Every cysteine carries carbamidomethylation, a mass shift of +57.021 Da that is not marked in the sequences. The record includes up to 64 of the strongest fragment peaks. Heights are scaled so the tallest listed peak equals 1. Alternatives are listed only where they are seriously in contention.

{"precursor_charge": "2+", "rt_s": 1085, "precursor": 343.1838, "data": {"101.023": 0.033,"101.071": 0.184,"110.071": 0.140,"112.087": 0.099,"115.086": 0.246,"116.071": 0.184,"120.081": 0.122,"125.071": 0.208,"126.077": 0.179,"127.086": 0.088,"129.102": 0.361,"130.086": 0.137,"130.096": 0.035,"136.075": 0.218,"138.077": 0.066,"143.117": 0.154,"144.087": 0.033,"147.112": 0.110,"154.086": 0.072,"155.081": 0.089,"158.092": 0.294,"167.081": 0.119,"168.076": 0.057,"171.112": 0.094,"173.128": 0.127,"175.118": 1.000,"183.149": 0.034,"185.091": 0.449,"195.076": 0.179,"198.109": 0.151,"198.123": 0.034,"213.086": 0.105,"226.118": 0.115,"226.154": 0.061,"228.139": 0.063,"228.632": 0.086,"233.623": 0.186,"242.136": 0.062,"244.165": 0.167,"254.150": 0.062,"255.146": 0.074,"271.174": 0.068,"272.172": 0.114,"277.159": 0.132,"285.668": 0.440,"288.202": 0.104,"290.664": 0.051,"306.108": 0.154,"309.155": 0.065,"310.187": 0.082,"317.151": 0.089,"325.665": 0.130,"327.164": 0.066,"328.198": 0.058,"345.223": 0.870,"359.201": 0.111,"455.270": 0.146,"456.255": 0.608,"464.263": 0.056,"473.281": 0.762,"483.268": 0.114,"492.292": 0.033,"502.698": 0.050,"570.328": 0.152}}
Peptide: TAGSPPR
Match confidence: 65%
Other possibilities: another sequence or form (35%)
Measured neutral mass: 684.353 Da
Peak identities: immonium R-NH3 112.087 | b2-H2O 155.081 | y1-NH3 158.092 | y1 175.118 | y4 2+ 228.632 | y2-NH3 255.146 | y2 272.172 | y4 456.255

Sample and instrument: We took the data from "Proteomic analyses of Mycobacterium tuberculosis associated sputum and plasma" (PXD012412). The study covers Mycobacterium tuberculosis and Homo sapiens. The sample: extract: FASP tryptic digest. Digestion: trypsin. Spectra from Q Exactive, fragmentation method HCD.